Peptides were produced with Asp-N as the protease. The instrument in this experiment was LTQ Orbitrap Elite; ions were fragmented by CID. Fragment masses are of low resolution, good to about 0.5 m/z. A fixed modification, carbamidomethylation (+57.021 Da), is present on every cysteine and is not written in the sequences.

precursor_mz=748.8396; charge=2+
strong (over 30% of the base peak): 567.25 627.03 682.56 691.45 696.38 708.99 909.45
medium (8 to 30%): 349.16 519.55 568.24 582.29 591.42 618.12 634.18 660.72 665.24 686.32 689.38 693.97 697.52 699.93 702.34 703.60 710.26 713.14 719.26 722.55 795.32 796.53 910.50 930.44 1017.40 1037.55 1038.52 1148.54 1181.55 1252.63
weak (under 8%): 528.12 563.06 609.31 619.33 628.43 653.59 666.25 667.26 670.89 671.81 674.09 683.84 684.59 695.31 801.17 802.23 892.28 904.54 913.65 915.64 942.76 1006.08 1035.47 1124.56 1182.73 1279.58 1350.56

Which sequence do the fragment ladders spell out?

For precursor m/z 748.8396 and charge 2+: neutral mass 1495.665 Da.

We read the y series from the C-terminus, starting from water plus a proton (19.018):
y(n) 349.16: +330.14 = a gap, not read here
y(n) 567.25: +218.09 = tentatively A + F, or A + M(+15.99), or M + S, order unknown
y(n) 696.38: +129.13 = E
y(n) 795.32: +98.94 = V
y(n) 909.45: +114.13 = N
y(n) 1037.55: +128.10 = K/Q
y(n) 1124.56: +87.01 = S
y(n) 1181.55: +56.99 = G
y(n) 1252.63: +71.08 = A
From the final y ion to the full peptide (MH+): 244.04 = tentatively D + E, or F + P, or L/I + M, or M(+15.99) + P, order unknown

b series, read from the N-terminus, starting from a proton (1.007):
b(n) 702.34: +701.33 = a gap, not read here
b(n) 930.44: +228.10 = tentatively D + L/I, or E + V, or M + P, or N + N, order unknown
b(n) 1017.40: +86.96 = S
b(n) 1148.54: +131.14 = M
b(n) 1279.58: +131.04 = M
b(n) 1350.56: +70.98 = A
(MH+ - H2O) less the final b ion: 128.10 = K/Q

The steps fix [gap 244.04]AGS(K/Q)NVESMMA(K/Q), where a mass stands for residues that they leave open.

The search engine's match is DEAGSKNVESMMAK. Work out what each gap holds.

244.04 Da is DE, whose residues add up to 244.070.
The peptide's calculated mass is 1495.665 Da.

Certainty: 0.99
Labelled peaks:
y3 349.16
y9 2+ 519.55
y5 567.25
y5 isotope 568.24
y11-H2O 2+ 582.29
y11 2+ 591.42
y12 2+ 627.03
y13-H2O 2+ 682.56
y13 2+ 691.45
y6 696.38
y6 isotope 697.52
b7 702.34
y7 795.32
y8 909.45
y8 isotope 910.50
b9 930.44
b10 1017.40
y9 1037.55
y9 isotope 1038.52
y10 1124.56
b11 1148.54
y11 1181.55
y11 isotope 1182.73
y12 1252.63
b12 1279.58
b13 1350.56